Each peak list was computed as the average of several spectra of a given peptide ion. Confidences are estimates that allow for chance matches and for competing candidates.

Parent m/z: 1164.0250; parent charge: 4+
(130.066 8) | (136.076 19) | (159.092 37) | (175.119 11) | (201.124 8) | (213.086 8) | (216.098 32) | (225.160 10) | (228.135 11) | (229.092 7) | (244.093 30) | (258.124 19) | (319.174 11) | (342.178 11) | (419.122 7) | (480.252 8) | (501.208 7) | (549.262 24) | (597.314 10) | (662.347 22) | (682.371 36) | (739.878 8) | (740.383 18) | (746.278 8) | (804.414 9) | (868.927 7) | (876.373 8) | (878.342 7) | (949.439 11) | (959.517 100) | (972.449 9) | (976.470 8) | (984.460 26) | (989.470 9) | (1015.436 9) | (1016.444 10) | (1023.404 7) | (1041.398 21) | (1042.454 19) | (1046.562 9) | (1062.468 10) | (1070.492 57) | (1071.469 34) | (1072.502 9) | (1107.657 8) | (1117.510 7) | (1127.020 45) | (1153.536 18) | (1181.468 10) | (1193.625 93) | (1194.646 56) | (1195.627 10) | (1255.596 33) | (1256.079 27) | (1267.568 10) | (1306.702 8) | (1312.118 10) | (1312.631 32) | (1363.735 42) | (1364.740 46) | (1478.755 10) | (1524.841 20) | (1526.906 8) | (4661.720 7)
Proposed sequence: SQSDC[Carbamidomethyl]SVNYGLN[Deamidated]EYANNIIWAIGDAC[Carbamidomethyl]EEN[Deamidated]GLPHPTVITESGR
Confidence: very low
Also possible: SQSDC[Carbamidomethyl]SVNYGLNEYAN[Deamidated]NIIWAIGDAC[Carbamidomethyl]EEN[Deamidated]GLPHPTVITESGR - very low; SQSDC[Carbamidomethyl]SVNYGLNEYANN[Deamidated]IIWAIGDAC[Carbamidomethyl]EEN[Deamidated]GLPHPTVITESGR - very low
From protein: Biosynthetic arginine decarboxylase (speA, P21170)
Position in protein: 322-363
Protein's organism: Escherichia coli
Fragment matches (best match): y9 959.52; y11 1193.63; y20²⁺ 1070.49; y11+i 1194.65; y13+i 1364.74; y21²⁺ 1127.02; y13 1363.74; immonium W 159.09; y13²⁺ 682.37; y23²⁺ 1255.60; b2 216.10; y24²⁺+i 1312.63; int(GDA) 244.09; y23²⁺+i 1256.08; y18²⁺ 984.46; y5 549.26; y6 662.35; b9 1041.40; int(WA) 258.12; immonium Y 136.08; y22-H2O²⁺ 1153.54; y3 319.17; int(NNI) 342.18; y1 175.12; int(NI) 228.14; y24²⁺ 1312.12; y14 1478.76; y11²⁺ 597.31; y15²⁺ 804.41; b7-H2O 746.28; y12 1306.70; int(TV) 201.12; y14²⁺ 739.88; y9²⁺ 480.25; b9-H2O 1023.40; int(NN) 229.09; b8 878.34; int(C[Carbamidomethyl]EE) 419.12; y16²⁺ 868.93

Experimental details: Material from Escherichia coli was analysed. The data were collected using HCD fragmentation.